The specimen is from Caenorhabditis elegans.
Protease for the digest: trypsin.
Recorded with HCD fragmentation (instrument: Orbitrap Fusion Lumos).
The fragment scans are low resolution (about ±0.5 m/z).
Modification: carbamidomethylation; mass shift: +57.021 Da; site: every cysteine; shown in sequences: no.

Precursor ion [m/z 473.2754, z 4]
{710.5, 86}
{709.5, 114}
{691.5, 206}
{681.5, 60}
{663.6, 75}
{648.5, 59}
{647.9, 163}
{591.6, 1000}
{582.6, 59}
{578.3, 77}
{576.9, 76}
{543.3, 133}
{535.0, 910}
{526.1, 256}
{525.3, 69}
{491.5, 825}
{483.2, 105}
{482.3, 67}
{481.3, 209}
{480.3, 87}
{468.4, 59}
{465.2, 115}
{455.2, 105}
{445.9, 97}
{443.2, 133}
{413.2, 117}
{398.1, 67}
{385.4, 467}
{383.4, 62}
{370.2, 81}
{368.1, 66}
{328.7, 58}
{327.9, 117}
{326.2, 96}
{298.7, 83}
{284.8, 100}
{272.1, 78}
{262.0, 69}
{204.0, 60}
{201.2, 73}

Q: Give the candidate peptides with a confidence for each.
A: EKAGLPLISPDLIPRDR - high

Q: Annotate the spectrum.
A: y10^2 at 591.6, y9^2 at 535.0, y8^2 at 491.5, y6^2 at 385.4, b5-18 at 481.3, b7-18 at 691.5, y11^2 at 647.9, y4 at 543.3, b7 at 709.5, b9^2 at 455.2, b6^2 at 298.7, b6-18 at 578.3, y4-18 at 525.3, b5-18 M+1 at 482.3, b4-18 at 368.1

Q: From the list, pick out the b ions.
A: b6, b7 and b9.